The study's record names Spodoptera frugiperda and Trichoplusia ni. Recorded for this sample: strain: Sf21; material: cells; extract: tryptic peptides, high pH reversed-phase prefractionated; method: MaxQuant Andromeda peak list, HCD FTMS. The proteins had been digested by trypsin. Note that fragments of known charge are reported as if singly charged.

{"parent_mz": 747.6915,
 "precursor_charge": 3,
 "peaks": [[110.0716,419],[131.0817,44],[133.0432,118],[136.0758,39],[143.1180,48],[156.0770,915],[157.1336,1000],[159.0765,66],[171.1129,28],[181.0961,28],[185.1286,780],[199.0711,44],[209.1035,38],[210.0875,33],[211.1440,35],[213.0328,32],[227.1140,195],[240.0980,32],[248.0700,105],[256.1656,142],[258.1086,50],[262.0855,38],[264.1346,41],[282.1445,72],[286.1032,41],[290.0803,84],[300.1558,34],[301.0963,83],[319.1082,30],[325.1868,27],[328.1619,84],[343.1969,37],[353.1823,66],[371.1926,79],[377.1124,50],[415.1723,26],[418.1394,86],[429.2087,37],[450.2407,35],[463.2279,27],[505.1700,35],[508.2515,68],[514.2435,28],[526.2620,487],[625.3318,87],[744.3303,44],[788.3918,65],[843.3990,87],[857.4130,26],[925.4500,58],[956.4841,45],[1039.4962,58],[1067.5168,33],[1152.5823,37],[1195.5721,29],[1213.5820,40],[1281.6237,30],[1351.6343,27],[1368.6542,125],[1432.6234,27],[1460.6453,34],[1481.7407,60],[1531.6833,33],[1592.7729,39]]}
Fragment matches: 156.08: y1 +H, 227.11: y2 +A, 328.16: y3 +T, 429.21: y4 +T, 526.26: y5 +P, 625.33: y6 +V, 788.39: y7 +Y, 925.45: y8 +H, 463.23: y8^2+, 1039.50: y9 +N, 1152.58: y10 +L, 1281.62: y11 +E, 1368.65: y12 +S, 1481.74: y13 +L, 185.13: b2 +AL, 256.17: b3 +A, 343.20: b4 +S, 209.10: y2-H2O, 508.25: y5-H2O, 1351.63: y12-NH3, 1592.77: y14-NH3, 325.19: b4-H2O, 157.13: a2, 131.08: int AS-CO, 159.08: int AS, 240.10: int EQ-H2O, 248.07: int SC[+57.0215], 258.11: int EQ, 262.09: int C[+57.0215]E-CO, 282.14: int PTT-H2O, 290.08: int C[+57.0215]E, 300.16: int PTT, 301.10: int ASC[+57.0215]-H2O, 319.11: int ASC[+57.0215], 353.18: int EQL-H2O, 371.19: int EQL, 377.11: int SC[+57.0215]E, 415.17: int NHY, 418.14: int C[+57.0215]EQ, 505.17: int SC[+57.0215]EQ, 514.24: int NHYV, 110.07: imm H, 133.04: imm C(cam), 136.08: imm Y
Peptide: ALASC[+57.0215]EQLSELNHYVPTTAH - confident
Formula: C96H149N27O33S
Precursor error: -0.2 ppm
Backbone bonds with an ion: 16 of 19
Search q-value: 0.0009
Taxon: Spodoptera frugiperda